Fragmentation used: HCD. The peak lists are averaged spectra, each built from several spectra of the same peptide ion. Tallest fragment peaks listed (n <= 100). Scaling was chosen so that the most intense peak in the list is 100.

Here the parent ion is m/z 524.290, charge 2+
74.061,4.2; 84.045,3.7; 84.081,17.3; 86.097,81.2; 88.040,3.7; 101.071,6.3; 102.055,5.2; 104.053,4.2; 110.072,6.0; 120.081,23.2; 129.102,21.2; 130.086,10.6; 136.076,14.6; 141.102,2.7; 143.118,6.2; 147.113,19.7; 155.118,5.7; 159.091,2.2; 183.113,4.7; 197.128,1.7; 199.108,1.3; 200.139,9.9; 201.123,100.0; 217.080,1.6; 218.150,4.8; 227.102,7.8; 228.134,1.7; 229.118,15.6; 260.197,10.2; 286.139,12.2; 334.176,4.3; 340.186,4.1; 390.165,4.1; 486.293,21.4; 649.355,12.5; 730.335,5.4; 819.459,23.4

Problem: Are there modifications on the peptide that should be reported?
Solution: Reportable modification: yes; deamidation on N1.

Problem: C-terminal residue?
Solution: Lysine (K)

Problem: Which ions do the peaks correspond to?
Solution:
mz,ion
147.113,y1
260.197,y2
486.293,y4
649.355,y5
819.459,y7
229.118,b2
286.139,b3
129.102,y1-H2O
130.086,y1-NH3
88.040,a1
201.123,a2
199.108,int. PE-CO
227.102,int. PE
334.176,int. GIY
340.186,int. PEI
390.165,int. YPE
84.045,imm. E-H2O
84.081,imm. K-NH3
86.097,imm. L/I
102.055,imm. E
136.076,imm. Y

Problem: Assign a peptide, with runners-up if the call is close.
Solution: N[Deamidated]IGIYPEIK
Assignment confidence: 99%

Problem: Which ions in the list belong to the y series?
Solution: y1, y2, y4, y5 and y7.